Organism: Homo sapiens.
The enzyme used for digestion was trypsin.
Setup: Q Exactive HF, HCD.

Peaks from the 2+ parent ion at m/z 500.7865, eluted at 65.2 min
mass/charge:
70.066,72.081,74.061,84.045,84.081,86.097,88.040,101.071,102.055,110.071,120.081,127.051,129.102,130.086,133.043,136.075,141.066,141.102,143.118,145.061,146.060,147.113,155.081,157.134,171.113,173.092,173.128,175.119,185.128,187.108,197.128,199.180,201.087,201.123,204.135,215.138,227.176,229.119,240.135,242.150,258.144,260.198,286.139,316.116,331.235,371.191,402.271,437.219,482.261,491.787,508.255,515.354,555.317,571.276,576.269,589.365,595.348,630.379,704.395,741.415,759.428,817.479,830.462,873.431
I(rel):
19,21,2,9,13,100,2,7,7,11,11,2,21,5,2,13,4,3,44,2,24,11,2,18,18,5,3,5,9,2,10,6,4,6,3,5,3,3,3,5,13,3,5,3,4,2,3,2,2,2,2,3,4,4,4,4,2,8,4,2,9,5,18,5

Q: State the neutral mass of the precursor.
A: 999.558 Da = 2 × (m/z − 1.00728).

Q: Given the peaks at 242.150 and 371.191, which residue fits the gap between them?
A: Peak-to-peak difference 129.041; matches glutamate (E), residue mass 129.043.

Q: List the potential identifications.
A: GLAEDLAALK 0.99

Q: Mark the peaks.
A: imm E-H2O (84.045); imm K-NH3 (84.081); imm L/I (86.097); imm D (88.040); imm E (102.055); y1-H2O (129.102); y1-NH3 (130.086); a2 (143.118); y1 (147.113); int LA-CO (157.134); b2 (171.113); int AE-CO (173.092); int LA (185.128); int AE (201.087); int DL-CO (201.123); int DL (229.119); b3 (242.150); y2 (260.198); int AED (316.116); y3 (331.235); b4 (371.191); y4 (402.271); precursor-H2O^2 (491.787); y5 (515.354); y6 (630.379); y7-H2O (741.415); y7 (759.428); y8 (830.462)

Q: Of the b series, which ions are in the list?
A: b2, b3 and b4.

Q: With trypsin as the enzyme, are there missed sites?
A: None were missed.

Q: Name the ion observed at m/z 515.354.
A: The annotation at m/z 515.354 is y5, which stands for the last 5 residues (LAALK), charge 1+.